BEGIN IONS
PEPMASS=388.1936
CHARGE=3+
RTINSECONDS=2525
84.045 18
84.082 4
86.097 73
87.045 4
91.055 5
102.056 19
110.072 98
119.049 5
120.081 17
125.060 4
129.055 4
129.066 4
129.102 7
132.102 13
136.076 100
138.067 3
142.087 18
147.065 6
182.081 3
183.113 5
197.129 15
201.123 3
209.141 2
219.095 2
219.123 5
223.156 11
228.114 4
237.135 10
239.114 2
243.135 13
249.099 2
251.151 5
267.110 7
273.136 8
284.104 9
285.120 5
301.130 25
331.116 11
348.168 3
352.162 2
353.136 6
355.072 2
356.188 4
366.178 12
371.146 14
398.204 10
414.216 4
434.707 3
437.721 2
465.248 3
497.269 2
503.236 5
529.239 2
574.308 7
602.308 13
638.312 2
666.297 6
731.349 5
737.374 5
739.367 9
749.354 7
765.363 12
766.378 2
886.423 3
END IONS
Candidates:
* YHIDHVHEI | confident
Elemental formula: C53H75N15O15
Backbone bonds with an ion: 6 of 8
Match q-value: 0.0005
Protein: Zinc finger and BTB domain-containing protein 41 (ZBTB41, Q5SVQ8)
Position in protein: 741-749
Peak assignments: 132.102 y1, 398.204 y3, 497.269 y4, 749.354 y6, 301.130 b2, 414.216 b3, 529.239 b4, 666.297 b5, 765.363 b6, 243.135 y2-H2O, 731.349 y6-H2O, 366.178 y6-H2O++, 273.136 a2, 737.374 a6, 223.156 int(HI-CO), 237.135 int(HV), 239.114 int(HE-CO), 249.099 int(HE-H2O), 251.151 int(HI), 267.110 int(HE), 352.162 int(DHV), 503.236 int(HIDH), 84.045 immonium E-H2O, 86.097 immonium L/I, 102.056 immonium E, 110.072 immonium H, 136.076 immonium Y

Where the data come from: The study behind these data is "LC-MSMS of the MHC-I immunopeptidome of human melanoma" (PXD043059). The sample was prepared from Homo sapiens. Experimental condition: extract: MHC class I immunoprecipitated peptides. These peptides were analyzed without prior protease digestion. The measurements were made on orbitrap.